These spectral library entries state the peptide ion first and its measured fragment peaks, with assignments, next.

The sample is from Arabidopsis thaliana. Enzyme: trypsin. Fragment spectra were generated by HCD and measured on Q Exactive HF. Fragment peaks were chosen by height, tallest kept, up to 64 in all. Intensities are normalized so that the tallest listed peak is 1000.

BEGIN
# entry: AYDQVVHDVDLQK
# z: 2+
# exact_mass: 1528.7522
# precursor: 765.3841
|M/Z|intensity|assignment|
|---|---|---|
|101.071|157|immonium Q|
|110.071|127|immonium H|
|115.827|109||
|120.082|137||
|129.102|959|y1-H2O|
|130.087|449|y1-NH3|
|136.076|488|immonium Y|
|147.113|685|y1|
|175.119|148||
|187.109|139|int(DV-CO)|
|187.474|108||
|207.113|681|a2|
|215.104|234|int(DV)|
|228.135|123|int(QV)|
|229.119|137|int(DL)|
|235.108|656|b2|
|240.134|124||
|244.093|192|int(DQ)|
|258.145|176|y2-NH3|
|265.896|105||
|275.172|199|y2|
|275.516|129||
|286.139|116||
|294.148|103||
|302.100|937||
|310.175|136||
|350.136|222|b3|
|357.179|231|int(DLQ)|
|388.256|660|y3|
|467.186|115|int(HDVD)|
|478.195|608|b4|
|486.308|135||
|549.264|149|a5|
|577.259|263|b5|
|582.309|145|y10-NH3 2+|
|602.346|128|y5|
|648.335|189|y11 2+|
|671.730|142||
|689.337|145||
|697.261|123||
|717.373|246|y6|
|813.382|245|b7|
|854.441|869|y7|
|875.429|228||
|928.410|156|b8|
|953.507|1000|y8|
|975.016|116||
|1027.481|176|b9|
|1052.577|221|y9|
|1088.530|154||
|1142.519|633|b10|
|1144.528|141||
|1255.608|210|b11|
|1316.603|128||
END
Reliability: 99%

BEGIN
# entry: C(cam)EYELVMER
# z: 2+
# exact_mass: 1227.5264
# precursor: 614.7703
|M/Z|intensity|assignment|
|---|---|---|
|102.056|44|immonium E|
|104.381|38||
|110.072|58||
|129.102|68||
|130.086|24||
|133.043|207|a1|
|136.076|286|immonium Y|
|144.011|25||
|147.113|65||
|161.038|63||
|171.077|122||
|175.119|215|y1|
|181.061|24||
|183.112|176||
|199.053|131||
|199.072|196||
|201.123|211||
|209.043|49||
|209.069|70||
|211.107|36||
|225.097|49||
|227.049|55||
|229.118|42||
|244.075|87||
|245.059|24||
|247.107|47||
|260.196|61||
|262.085|675|a2|
|265.118|48|int(EY-CO)|
|272.070|91|b2-H2O|
|273.055|69||
|290.080|743|b2|
|293.113|126|int(EY)|
|302.074|43||
|304.161|71|y2|
|331.234|38||
|406.197|56|int(YEL)|
|418.176|67|y3-NH3|
|425.145|41|a3|
|432.282|64||
|435.133|41|b3-H2O|
|435.200|337|y3|
|436.117|23||
|453.143|238|b3|
|534.270|425|y4|
|565.164|23||
|582.184|91|b4|
|595.346|152||
|605.763|94|precursor-H2O 2+|
|647.354|529|y5|
|660.824|42||
|708.428|39||
|718.335|103||
|728.251|23||
|758.385|59|y6-H2O|
|767.877|78||
|776.397|499|y6|
|823.455|24||
|939.461|1000|y7|
|941.454|58||
|1037.412|108||
|1050.497|52|y8-H2O|
|1068.506|115|y8|
|1096.551|66||
END
Reliability: 99%